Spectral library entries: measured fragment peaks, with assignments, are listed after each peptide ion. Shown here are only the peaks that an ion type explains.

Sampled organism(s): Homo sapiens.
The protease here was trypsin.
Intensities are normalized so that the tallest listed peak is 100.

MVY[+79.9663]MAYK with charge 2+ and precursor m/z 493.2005
231.112 3 b_2
310.173 6 y_2
343.104 4 VY[+79.9663] internal
375.077 6 Y[+79.9663]M internal
381.206 8 y_3
427.677 4 y_6^2
446.114 9 Y[+79.9663]MA internal
474.145 16 b_3
605.185 7 b_4
676.225 3 b_5
755.283 100 y_5
854.352 33 y_6
How sure: high, 95%